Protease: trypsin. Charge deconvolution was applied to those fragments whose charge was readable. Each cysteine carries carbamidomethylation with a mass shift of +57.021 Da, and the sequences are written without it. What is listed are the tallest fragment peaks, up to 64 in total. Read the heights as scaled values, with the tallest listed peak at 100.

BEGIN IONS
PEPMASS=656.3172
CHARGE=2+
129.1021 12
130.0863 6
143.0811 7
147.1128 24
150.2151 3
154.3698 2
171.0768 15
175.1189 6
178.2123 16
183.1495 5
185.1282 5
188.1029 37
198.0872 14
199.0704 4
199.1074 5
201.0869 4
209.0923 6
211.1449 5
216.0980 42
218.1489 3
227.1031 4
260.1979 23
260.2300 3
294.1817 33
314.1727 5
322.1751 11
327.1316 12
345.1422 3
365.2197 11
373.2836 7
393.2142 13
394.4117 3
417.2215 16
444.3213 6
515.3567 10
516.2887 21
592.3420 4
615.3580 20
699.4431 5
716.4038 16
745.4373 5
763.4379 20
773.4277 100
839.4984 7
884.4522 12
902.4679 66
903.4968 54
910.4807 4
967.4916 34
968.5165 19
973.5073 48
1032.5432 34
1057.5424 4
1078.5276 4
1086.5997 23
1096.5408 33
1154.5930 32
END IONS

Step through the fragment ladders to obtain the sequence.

Taking the precursor at m/z 656.3172 with its charge of 2+, we get a neutral mass of 1310.620 Da.

y ions, from the C-terminus, starting at water plus a proton (19.018):
y1 147.1128: +128.0950 = K
y2 260.1979: +113.0851 = L/I
y3 373.2836: +113.0857 = L/I
y4 444.3213: +71.0377 = A
y5 515.3567: +71.0354 = A
y7 763.4379: +248.0812 = maybe M(+15.99) + T; order not shown
y8 910.4807: +147.0428 = M(+15.99)
y9 967.4916: +57.0109 = G
y10 1096.5408: +129.0492 = E
The last y ion falls 215.09 short of MH+, which corresponds to maybe N + T, or Q + S; order not shown

Take a proton (1.007) as the start and read the b series from the N-terminus:
b2 216.0980: +215.0907 = maybe N + T, or Q + S; order not shown
b3 345.1422: +129.0442 = E

Together the steps give {215.0907}EGM[+15.9949]{248.0812}AALLK, with each open stretch written as its mass. L = Leu or Ile.

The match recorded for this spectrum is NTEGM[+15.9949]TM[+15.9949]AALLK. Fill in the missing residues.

NT weighs 215.091, for the gap of 215.0907.
TM[+15.9949] weighs 248.083, for the gap of 248.0812.
Peptide mass: 1310.621 Da (calculated).

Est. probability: 99%
Peak annotations: 903.4968 = y9-CH4SO, 216.0980 = b2, 188.1029 = a2, 1032.5432 = y10-CH4SO, 967.4916 = y9, 1096.5408 = y10, 147.1128 = y1, 260.1979 = y2, 763.4379 = y7, 198.0872 = b2-H2O, 129.1021 = y1-H2O, 327.1316 = b3-H2O, 515.3567 = y5, 373.2836 = y3, 130.0863 = y1-NH3, 444.3213 = y4, 699.4431 = y7-CH4SO, 745.4373 = y7-H2O, 910.4807 = y8, 1078.5276 = y10-H2O, 199.0704 = b2-NH3, 345.1422 = b3